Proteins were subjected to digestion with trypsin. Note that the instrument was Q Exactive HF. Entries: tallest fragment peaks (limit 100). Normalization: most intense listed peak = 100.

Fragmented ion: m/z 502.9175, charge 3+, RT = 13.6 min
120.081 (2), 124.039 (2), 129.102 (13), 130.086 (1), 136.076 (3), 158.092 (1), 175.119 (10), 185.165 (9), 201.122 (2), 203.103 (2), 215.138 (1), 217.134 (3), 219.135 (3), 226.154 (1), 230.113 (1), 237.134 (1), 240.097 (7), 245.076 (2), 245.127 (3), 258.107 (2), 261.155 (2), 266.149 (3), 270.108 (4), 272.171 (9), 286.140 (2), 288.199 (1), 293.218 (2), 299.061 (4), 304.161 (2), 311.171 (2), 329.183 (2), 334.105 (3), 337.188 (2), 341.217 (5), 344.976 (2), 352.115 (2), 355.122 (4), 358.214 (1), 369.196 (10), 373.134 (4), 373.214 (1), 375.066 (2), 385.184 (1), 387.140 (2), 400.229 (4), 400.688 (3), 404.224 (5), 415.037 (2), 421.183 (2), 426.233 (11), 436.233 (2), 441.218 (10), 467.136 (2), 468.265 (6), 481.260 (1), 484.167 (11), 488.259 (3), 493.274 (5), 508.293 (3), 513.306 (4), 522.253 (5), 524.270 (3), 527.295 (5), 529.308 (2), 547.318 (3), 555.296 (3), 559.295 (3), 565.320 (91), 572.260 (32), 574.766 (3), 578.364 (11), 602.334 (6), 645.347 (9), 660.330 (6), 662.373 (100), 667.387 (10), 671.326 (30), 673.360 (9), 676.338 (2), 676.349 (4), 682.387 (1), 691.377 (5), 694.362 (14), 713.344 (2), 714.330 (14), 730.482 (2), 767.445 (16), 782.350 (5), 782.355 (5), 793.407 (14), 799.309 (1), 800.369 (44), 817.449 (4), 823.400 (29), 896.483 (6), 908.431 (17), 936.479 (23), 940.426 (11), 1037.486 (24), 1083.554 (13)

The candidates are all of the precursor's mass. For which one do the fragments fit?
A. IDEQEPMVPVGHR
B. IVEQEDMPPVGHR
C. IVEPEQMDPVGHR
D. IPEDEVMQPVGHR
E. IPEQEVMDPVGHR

Option B, IVEQEDMPPVGHR. A count of matched b and y ions gives 4 for A, 9 for B, 4 for C, 4 for D and 4 for E.

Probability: 99%
Explained peaks: {"y1-17": 158.092, "y1": 175.119, "a2": 185.165, "int(QED-18)": 355.122, "y3": 369.196, "int(QED)": 373.134, "y4": 468.265, "int(PPVGH)": 488.259, "y5": 565.320, "y10-17^2": 574.766, "y6-17": 645.347, "y6": 662.373, "b6": 714.330, "y7": 793.407, "y8": 908.431, "y9": 1037.486}